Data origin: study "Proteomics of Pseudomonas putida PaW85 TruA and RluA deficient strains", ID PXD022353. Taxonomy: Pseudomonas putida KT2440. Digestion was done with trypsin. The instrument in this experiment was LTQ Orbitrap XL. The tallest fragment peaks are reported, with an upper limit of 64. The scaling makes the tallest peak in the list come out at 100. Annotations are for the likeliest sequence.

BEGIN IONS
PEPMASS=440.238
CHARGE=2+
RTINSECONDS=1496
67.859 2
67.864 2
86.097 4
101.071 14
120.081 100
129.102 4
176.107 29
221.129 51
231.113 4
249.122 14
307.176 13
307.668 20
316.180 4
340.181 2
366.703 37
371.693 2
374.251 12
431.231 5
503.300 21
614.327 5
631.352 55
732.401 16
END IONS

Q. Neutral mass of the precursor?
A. The calculation (m/z − 1.00728) × 2 returns 878.461 Da.

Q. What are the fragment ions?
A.
374.251	y3+
631.352	y5+
316.180	y5++
732.401	y6+
366.703	y6++
249.122	b2+
129.102	y1-H2O+
614.327	y5-NH3+
307.176	y5-H2O++
307.668	y5-NH3++
231.113	b2-H2O+
221.129	a2+
431.231	p-H2O++
101.071	immonium Q
120.081	immonium F

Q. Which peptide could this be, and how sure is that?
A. FTQEARK
P(correct): 98%
Runners-up: none close